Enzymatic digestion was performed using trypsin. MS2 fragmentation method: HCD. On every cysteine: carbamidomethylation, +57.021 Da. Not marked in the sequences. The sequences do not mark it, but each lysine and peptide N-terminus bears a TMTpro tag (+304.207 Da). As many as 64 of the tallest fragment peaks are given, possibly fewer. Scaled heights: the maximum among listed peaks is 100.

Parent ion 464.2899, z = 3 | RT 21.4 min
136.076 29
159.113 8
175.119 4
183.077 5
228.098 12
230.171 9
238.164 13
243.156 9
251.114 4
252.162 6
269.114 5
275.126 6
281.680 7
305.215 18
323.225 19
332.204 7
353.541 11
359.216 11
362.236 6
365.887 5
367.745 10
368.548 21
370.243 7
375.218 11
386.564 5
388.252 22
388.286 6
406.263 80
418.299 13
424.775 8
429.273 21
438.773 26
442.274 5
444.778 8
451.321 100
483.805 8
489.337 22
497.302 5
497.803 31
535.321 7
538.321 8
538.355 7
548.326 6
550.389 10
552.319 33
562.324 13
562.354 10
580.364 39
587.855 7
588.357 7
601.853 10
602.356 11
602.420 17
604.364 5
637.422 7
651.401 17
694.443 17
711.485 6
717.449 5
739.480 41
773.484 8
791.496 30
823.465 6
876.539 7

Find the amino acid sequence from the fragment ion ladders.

The precursor appears at m/z 464.2899 with charge 3+; its neutral mass is 1389.848 Da.

We read the y series from the C-terminus, starting from water plus a proton (19.018):
y1 451.321: +432.303 = K(+304.21)
y2 550.389: +99.068 = V
y3 637.422: +87.033 = S
y4 694.443: +57.021 = G
y5 791.496: +97.053 = P
Whole peptide (MH+) minus the last y ion: 599.36 = residues left unassigned

So far the sequence reads {599.36}PGSVK, with masses in place of the unread parts.

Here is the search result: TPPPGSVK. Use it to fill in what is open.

The gap of 599.36 is (tmtpro)-TPP, calculated 599.360.
The peptide's calculated mass is 1389.848 Da.

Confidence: 0.99
Fragment matches:
- 305.215: cleaved tag
- 406.263: b1
- 444.778: y6(2+)
- 451.321: y1
- 550.389: y2
- 637.422: y3
- 694.443: y4
- 773.484: y5-H2O
- 791.496: y5
- 823.465: b6-H2O